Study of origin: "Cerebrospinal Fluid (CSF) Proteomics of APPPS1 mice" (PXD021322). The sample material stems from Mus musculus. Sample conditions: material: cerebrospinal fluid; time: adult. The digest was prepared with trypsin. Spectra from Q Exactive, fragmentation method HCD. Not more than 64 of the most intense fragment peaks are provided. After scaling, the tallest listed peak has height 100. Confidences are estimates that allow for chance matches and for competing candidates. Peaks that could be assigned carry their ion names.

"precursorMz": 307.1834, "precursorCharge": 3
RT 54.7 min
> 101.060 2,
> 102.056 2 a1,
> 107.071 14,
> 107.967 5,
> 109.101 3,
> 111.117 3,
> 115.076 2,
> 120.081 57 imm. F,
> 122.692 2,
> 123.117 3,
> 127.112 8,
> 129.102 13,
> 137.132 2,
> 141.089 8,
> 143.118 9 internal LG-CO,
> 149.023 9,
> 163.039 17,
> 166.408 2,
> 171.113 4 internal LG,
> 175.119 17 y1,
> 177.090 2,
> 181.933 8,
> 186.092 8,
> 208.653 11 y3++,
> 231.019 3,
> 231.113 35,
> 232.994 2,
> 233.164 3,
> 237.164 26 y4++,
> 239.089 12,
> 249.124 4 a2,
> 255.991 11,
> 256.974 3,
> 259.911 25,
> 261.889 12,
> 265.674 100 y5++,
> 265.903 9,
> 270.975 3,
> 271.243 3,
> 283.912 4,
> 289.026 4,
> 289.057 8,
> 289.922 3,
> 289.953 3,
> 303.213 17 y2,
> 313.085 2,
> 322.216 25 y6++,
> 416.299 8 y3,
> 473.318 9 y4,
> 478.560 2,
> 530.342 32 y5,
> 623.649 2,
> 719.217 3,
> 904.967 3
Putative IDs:
  EFLGGLKR, 0.99
Mods: none
Elemental formula: C42H70N12O11
Calculated mass: 918.5287 Da
Backbone bonds with an ion: 6 of 7
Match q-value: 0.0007
Species: Mus musculus
Residues the ladder does not order: E1-F2